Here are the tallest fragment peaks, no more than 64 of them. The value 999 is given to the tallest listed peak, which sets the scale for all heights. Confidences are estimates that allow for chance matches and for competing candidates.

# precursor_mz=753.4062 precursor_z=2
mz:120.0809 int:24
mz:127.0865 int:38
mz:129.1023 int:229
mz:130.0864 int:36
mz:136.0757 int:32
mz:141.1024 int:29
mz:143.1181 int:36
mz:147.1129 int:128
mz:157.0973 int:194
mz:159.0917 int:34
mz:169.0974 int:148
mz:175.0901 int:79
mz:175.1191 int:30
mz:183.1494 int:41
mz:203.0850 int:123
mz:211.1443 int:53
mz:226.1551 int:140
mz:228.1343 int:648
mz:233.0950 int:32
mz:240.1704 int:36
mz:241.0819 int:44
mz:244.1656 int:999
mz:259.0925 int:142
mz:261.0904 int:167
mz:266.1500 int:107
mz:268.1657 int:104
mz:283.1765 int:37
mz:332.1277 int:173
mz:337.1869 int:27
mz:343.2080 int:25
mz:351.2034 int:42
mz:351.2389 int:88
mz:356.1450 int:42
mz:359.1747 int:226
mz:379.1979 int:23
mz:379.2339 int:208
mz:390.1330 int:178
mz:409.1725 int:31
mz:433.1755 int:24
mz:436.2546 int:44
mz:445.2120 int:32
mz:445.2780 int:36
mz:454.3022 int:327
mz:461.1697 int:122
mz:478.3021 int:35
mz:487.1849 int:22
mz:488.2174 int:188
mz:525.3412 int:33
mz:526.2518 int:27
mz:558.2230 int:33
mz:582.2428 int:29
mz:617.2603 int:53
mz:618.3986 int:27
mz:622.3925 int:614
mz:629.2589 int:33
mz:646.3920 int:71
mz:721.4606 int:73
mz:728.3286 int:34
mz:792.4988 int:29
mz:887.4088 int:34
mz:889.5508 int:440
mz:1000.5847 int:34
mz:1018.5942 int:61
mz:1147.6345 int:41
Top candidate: (+43.01)-IAMEEPAVPAPLPK [confident, 99%]
Modified residues: carbamylation on the N-terminus | Calculated mass: 1504.7960 Da | Mass error: +1.3 ppm | Intensity explained: 88% | Species: Homo sapiens | Precursor neutral mass: 1504.798 Da
Fragment annotation: y2 244.17; b2 228.13; y6 622.39; y9 889.55; y4 454.30; a1 129.10; b3 359.17; PAPL internal 379.23; b1 157.10; b4 488.22; MEE internal 390.13; AME internal 332.13; ME internal 261.09; PA internal 169.10; EE internal 259.09; y2-H2O 226.16; y1 147.11; AM internal 203.09; AMEE internal 461.17; PAP internal 266.15; PAV internal 268.17; AM-CO internal 175.09; y7 721.46; y10 1018.59; PL internal 211.14; b5 617.26; EE-H2O internal 241.08; PAVPA internal 436.25; EEP internal 356.15; y11 1147.63; PL-CO internal 183.15; y1-NH3 130.09; y9(2+) 445.28; y10-H2O 1000.58; y5 525.34; ME-CO internal 233.10; y8 792.50; PA-CO internal 141.10; MEEP internal 487.18

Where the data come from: The sample was prepared from Homo sapiens. Conditions of this sample: clinical group: histologically normal; time: adult; material: monocytes; extract: basic reversed-phase peptide fractionation; method: basic reversed-phase fractionation, LTQ Orbitrap Elite; fraction: 09. Fragmented using HCD.